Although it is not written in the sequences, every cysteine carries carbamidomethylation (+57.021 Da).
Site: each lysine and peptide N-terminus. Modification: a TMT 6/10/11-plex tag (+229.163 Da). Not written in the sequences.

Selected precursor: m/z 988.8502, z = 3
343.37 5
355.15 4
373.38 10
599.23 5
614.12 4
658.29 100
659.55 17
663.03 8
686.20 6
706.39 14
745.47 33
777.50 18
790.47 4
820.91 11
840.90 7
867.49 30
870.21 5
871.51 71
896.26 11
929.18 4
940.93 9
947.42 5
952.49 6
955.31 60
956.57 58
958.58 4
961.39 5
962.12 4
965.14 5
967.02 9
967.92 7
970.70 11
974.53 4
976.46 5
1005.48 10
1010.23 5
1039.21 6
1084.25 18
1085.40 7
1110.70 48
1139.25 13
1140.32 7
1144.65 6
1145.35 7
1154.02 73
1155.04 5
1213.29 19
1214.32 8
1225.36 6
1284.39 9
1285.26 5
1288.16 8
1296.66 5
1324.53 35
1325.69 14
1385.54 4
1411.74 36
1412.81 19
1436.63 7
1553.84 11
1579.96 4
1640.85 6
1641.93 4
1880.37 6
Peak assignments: y(6) 658.29 | y(7) 745.47 | y(9) 955.31 | y(10) 1084.25 | y(11) 1213.29 | y(12) 1284.39 | y(13) 1385.54 | y(15) 1553.84 | y(15)^2 777.50 | y(16) 1640.85 | y(16)^2 820.91 | b(1) 343.37 | b(7) 871.51 | b(12) 1324.53 | b(12)^2 663.03 | b(13) 1411.74 | b(13)^2 706.39 | b(15) 1579.96 | b(15)^2 790.47 | b(16)^2 840.90 | b(18)^2 940.93 | b(19)^2 1005.48 | b(22)^2 1154.02 | y(3)-H2O 355.15 | b(17)-H2O^2 867.49 | y(7)^2 or y(3) 373.38 | b(21)^2 or b(10) 1110.70 | y(10) M+1 1085.40 | y(11) M+1 1214.32 | y(12) M+1 1285.26 | b(12) M+1 1325.69 | b(13) M+1 1412.81 | y(16) M+1 1641.93
Sequence: LPSSSGLPAADVSPATAEEPLSPSTPTR
How sure: confident
Formula: C125[13C]4H211N32[15N]O46; Explained intensity: 74%; Backbone bonds with an ion: 11 of 27; Taxon: Homo sapiens; Measured neutral mass: 2963.529 Da; Residues whose order the peaks leave open: P2-L7, P8-V12, P14-A15, P20-L21, P23-R28

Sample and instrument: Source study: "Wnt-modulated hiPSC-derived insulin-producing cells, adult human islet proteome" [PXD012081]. This sample is of Homo sapiens origin. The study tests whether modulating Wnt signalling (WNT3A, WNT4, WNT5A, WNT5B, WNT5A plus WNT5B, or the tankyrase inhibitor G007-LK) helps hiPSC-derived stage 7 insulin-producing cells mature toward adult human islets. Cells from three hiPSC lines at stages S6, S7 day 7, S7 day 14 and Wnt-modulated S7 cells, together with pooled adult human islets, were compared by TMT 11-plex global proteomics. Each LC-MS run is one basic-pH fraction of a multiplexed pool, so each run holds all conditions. Sample conditions: run type: fraction series; material: hiPSC-derived pancreatic endocrine cells and adult pancreatic islets (mixed in TMT pool); extract: basic pH reversed-phase peptide fraction. Proteins were subjected to digestion with trypsin. Instrument: Orbitrap Fusion, CID. Low-resolution MS/MS; allow 0.5 m/z on fragment masses.